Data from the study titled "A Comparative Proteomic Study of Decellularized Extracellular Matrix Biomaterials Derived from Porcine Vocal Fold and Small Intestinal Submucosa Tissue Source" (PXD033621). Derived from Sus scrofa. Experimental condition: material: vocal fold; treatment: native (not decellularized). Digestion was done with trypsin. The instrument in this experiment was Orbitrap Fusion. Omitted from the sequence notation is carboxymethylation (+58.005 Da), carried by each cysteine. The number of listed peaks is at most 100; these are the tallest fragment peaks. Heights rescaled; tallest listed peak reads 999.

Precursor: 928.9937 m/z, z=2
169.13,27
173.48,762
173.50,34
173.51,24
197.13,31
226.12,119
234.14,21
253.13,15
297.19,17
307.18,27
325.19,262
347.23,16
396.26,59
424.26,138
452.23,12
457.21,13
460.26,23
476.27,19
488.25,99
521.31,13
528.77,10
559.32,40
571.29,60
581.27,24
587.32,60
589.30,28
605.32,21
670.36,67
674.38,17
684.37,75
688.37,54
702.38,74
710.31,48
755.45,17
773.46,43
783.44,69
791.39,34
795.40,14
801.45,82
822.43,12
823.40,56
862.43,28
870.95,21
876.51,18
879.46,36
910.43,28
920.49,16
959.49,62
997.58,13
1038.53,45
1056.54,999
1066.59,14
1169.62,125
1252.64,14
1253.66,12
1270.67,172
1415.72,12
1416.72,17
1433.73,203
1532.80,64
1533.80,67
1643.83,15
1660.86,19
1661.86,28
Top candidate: VPQVYTLPPAWEELSK
Confidence: 99%
Molecular formula: C88H133N19O25
Intensity explained: 73%
Backbone bonds with an ion: 14 of 15
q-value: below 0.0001
Explained peaks: 169.13 (a_2), 197.13 (b_2), 226.12 (internal-PQ), 234.14 (y_2), 297.19 (a_3), 307.18 (b_3-H2O), 325.19 (b_3), 347.23 (y_3), 396.26 (a_4), 424.26 (b_4), 452.23 (internal-PPAW), 476.27 (y_4), 488.25 (internal-PQVY), 528.77 (y_9 2+), 559.32 (a_5), 581.27 (internal-PPAWE), 587.32 (b_5), 589.30 (internal-PQVYT), 605.32 (y_5), 670.36 (b_6-H2O), 688.37 (b_6), 702.38 (internal-PQVYTL), 710.31 (internal-PPAWEE), 773.46 (a_7), 783.44 (b_7-H2O), 791.39 (y_6), 801.45 (b_7), 862.43 (y_7), 879.46 (y_15 2+), 959.49 (y_8), 1038.53 (y_9-H2O), 1056.54 (y_9), 1066.59 (b_10), 1169.62 (y_10), 1270.67 (y_11), 1415.72 (y_12-H2O), 1416.72 (y_12-H2O 13C), 1433.73 (y_12), 1532.80 (y_13), 1533.80 (y_13 13C), 1643.83 (y_14-NH3), 1660.86 (y_14), 1661.86 (y_14 13C)